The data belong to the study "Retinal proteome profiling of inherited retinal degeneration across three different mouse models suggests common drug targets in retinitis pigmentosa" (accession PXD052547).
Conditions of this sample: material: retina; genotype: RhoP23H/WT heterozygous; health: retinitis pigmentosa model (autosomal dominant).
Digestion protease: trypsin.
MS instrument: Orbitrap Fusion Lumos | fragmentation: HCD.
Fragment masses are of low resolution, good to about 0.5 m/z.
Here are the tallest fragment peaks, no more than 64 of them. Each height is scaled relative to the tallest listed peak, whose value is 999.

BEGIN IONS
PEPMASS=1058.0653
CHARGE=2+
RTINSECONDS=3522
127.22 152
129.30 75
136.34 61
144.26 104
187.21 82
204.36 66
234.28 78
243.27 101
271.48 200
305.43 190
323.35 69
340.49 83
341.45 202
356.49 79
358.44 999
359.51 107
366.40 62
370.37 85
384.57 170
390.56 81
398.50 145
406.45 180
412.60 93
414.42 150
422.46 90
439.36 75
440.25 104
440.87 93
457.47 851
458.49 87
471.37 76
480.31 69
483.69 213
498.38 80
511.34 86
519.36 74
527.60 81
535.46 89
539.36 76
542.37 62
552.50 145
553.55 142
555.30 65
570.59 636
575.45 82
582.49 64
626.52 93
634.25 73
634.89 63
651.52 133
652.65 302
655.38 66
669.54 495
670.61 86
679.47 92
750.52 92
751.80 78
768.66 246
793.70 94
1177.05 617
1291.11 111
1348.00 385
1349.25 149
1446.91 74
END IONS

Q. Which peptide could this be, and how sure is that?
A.
#1 SVK[Carbamyl]VIVVGNPANTNC[Carbamidomethyl]LTASK, probability 90%

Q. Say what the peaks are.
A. y1-H2O 129.30, b2 187.21, y2 234.28, y3 305.43, b3-H2O 340.49, b3-NH3 341.45, b3 358.44, b3 iso1 359.51, y4 406.45, b4-H2O 439.36, b4 457.47, b4 iso1 458.49, b5-H2O 552.50, b5 570.59, b6-H2O 651.52, b6-NH3 652.65, b6 669.54, b6 iso1 670.61, y6 679.47, b7-NH3 751.80, b7 768.66, y7 793.70, y13 1348.00, y14 1446.91

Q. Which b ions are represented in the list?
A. b2, b3, b4, b5, b6 and b7.

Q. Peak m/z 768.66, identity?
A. The signal at m/z 768.66 corresponds to b7, namely the first 7 residues (SVKVIVV), charge 1+.

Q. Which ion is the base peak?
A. The ion b3 accounts for m/z 358.44: the first 3 residues (SVK), charge 1+.